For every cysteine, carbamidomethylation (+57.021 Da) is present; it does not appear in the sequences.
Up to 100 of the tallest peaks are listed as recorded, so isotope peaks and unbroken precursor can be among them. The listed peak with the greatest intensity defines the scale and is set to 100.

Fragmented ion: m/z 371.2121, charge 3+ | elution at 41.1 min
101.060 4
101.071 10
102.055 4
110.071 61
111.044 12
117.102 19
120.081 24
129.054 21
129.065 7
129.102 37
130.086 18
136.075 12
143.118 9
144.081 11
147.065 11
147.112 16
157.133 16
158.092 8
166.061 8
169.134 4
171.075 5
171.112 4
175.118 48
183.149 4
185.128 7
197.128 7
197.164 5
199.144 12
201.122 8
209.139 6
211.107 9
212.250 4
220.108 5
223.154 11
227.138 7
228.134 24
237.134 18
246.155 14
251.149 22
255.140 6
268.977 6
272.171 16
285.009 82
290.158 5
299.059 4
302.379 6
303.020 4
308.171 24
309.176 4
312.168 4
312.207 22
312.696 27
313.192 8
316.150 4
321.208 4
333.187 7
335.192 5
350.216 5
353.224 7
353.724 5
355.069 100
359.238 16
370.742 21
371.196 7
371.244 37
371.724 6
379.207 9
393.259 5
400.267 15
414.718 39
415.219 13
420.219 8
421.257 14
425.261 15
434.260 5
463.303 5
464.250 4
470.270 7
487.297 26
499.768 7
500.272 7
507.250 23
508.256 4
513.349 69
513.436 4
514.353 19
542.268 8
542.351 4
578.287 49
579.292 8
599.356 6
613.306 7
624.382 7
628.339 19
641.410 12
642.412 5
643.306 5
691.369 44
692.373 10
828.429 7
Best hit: LAVHLASSSAR
How sure: 0.99
Chemical formula: C47H82N16O15
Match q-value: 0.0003
Organism: Mus musculus
Precursor neutral mass: 1110.614 Da
Residues whose order the peaks leave open: none
Assignments: H immonium (110.071), a(2) (157.133), y(1)-NH3 (158.092), y(1) (175.118), b(2) (185.128), y(2) (246.155), int. AVH (308.171), int. AVH 13C (309.176), y(3) (333.187), int. VHL (350.216), a(4) (393.259), y(8)(2+) (414.718), y(8)(2+) 13C (415.219), y(4) (420.219), b(4) (421.257), y(9)(2+) (464.250), y(10)(2+) (499.768), y(10)(2+) 13C (500.272), y(5) (507.250), y(5) 13C (508.256), y(6) (578.287), y(6) 13C (579.292), y(7) (691.369), y(7) 13C (692.373), y(8) (828.429)

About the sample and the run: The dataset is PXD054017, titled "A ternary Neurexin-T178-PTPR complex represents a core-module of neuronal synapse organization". Species in the dataset: Mus musculus and Rattus norvegicus. Sample conditions: material: brain membrane fraction; treatment: none (input membranes); method: Q Exactive HF-X, HCD top25. enzyme=trypsin. Peptides were fragmented with HCD.